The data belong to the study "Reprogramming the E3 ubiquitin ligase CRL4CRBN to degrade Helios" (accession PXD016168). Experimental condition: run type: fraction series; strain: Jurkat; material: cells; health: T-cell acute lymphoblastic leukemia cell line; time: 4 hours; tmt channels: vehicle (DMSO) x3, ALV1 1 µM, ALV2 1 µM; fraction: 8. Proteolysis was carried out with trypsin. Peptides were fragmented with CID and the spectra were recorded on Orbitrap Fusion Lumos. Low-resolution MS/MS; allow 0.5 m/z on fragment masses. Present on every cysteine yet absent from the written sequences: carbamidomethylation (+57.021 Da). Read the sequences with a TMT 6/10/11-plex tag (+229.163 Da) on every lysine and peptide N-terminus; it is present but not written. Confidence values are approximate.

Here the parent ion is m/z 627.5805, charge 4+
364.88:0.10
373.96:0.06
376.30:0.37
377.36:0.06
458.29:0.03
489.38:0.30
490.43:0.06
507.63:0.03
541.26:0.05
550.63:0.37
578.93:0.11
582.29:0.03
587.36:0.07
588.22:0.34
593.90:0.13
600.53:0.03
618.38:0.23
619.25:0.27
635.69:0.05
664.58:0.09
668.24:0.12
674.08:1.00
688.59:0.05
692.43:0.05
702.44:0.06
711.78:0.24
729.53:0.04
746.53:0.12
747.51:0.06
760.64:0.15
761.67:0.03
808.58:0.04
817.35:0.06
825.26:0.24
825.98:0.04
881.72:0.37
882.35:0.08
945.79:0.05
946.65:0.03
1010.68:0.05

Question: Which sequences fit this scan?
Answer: {"EVECQQEHIHELQELK": 0.99}

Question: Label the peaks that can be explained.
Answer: y1+ (376.30); y1+ isotope (377.36); b2+ (458.29); y2+ (489.38); y2+ isotope (490.43); b11+++ (550.63); b3+ (587.36); b12+++ (588.22); y3+ (618.38); b14+++ (674.08); y9++ (688.59); y4+ (746.53); b10++ (760.64); b11++ (825.26); b12++ (881.72)

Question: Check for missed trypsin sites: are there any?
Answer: No.